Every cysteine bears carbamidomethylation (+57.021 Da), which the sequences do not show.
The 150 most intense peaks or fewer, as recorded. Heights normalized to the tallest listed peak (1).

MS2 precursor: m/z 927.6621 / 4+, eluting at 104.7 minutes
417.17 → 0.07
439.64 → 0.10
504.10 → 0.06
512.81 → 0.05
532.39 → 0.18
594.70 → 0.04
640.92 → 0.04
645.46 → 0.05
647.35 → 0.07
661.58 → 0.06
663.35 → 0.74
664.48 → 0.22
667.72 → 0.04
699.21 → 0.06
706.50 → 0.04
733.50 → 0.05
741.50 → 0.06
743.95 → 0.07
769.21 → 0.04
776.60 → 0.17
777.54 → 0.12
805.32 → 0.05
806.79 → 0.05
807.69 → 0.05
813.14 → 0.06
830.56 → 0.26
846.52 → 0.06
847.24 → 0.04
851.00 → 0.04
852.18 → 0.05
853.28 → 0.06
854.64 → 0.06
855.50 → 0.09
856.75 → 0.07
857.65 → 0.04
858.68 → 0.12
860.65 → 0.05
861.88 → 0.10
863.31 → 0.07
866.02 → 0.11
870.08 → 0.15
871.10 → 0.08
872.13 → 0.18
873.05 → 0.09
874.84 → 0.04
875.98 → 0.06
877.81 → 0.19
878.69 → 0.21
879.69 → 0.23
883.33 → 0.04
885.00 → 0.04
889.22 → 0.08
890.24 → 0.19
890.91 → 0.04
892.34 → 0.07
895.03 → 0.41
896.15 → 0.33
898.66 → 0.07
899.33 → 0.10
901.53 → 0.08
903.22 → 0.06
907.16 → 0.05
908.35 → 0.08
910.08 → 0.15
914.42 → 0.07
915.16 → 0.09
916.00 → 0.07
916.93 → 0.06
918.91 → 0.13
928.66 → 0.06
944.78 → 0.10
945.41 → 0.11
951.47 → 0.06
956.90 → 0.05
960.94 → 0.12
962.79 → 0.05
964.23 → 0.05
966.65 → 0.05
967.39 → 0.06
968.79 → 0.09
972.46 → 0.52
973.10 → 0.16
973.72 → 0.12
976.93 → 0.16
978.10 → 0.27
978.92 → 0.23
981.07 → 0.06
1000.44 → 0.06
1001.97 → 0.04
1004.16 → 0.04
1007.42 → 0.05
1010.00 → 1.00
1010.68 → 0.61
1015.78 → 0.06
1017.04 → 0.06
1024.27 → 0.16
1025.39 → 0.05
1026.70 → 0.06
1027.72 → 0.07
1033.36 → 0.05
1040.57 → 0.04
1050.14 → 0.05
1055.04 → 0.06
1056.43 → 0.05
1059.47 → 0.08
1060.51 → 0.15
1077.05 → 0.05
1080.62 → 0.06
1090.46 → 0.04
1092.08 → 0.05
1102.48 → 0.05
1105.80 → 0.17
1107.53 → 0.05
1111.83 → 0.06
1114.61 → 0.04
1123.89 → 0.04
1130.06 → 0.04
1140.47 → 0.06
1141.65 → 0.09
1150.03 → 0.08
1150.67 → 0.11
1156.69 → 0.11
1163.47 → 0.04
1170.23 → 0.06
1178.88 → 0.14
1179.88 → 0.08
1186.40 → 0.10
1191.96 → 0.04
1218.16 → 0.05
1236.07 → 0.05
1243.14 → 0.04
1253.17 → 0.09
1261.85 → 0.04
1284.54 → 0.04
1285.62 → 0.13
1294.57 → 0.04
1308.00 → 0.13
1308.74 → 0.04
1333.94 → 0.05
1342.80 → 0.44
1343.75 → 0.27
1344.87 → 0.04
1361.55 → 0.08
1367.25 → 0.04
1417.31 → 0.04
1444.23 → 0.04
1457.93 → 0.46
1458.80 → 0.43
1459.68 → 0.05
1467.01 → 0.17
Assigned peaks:
mz,ion
439.64,y7++
532.39,y4
663.35,y5
664.48,y5 isotope
776.60,y6
877.81,y7
1107.53,b11-H3PO4
1178.88,y19++ or b20++
1342.80,b23++
1367.25,b24-H3PO4++
1457.93,b25-H2O++
1467.01,b25++
Peptide matches:
- IEGGSS(+79.97)NVFSM(+15.99)FEQTQIQEFKEAFTIMDQNR - weak, 40%
- IEGGS(+79.97)SNVFSM(+15.99)FEQTQIQEFKEAFTIMDQNR - very weak, 35%
- IEGGSSNVFS(+79.97)M(+15.99)FEQTQIQEFKEAFTIMDQNR - very weak, 15%
Protein's organism: Mus musculus
Observed mass: 3706.619 Da

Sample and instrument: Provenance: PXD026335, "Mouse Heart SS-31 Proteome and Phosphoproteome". Source species: Mus musculus. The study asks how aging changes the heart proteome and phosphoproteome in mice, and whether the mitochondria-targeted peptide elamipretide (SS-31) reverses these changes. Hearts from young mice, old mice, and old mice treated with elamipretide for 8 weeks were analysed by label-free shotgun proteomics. The sample: material: heart; extract: phosphopeptide enrichment (Fe-IMAC); method: LTQ Orbitrap Velos, CID ion trap MS/MS. Proteins were cut into peptides with trypsin. Ion dissociation was performed by CID. Fragment tolerance: 0.5 m/z.